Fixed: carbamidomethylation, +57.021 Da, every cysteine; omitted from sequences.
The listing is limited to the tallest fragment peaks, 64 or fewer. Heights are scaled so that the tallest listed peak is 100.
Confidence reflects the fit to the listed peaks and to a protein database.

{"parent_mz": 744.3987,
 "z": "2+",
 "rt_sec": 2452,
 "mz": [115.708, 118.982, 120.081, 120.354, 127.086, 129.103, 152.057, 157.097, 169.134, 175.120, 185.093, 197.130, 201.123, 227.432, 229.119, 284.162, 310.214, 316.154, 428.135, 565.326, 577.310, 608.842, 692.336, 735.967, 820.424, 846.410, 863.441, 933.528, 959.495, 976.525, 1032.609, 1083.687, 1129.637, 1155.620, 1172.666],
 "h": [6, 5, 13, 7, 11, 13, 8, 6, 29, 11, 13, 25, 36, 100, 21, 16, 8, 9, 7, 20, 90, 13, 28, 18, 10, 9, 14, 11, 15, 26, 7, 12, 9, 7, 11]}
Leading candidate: DISPVLK[+43.0058]DPASFR
Posterior probability: 90%
Not ruled out: n/a
Molecular formula: C66H106N18O21; Monoisotopic mass: 1486.7780 Da; Intensity explained: 58%; Bond coverage: 7 of 12; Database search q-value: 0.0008; Protein: Adenine phosphoribosyltransferase (APRT, P07741); Residues: 28-40; Taxon: Homo sapiens; Precursor neutral mass: 1486.783 Da; Order taken from the database: D1-I2, P4-V5, P9-F12
Matched peaks: y1 (175.120) | y5 (577.310) | y6 (692.336) | y7 (863.441) | y8 (976.525) | b2 (229.119) | b3 (316.154) | y7-NH3 (846.410) | y8-NH3 (959.495) | y10-NH3 (1155.620) | a2 (201.123) | SP-CO internal (157.097) | PV-CO internal (169.134) | SP internal (185.093) | PV internal (197.130) | SPV internal (284.162) | PVL internal (310.214) | Imm-F (120.081)

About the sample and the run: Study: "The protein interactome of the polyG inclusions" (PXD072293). Organism(s): Homo sapiens. Experimental condition: strain: HEK293T; material: cells; genotype: nuclear polyG-EGFP overexpression; treatment: transfection with polyG-EGFP plasmid; time: 48 hours post transfection; extract: purified sarcosyl-insoluble inclusion fraction. Proteolysis was carried out with trypsin. Mass spectrometer: timsTOF Pro. Fragmentation method: HCD.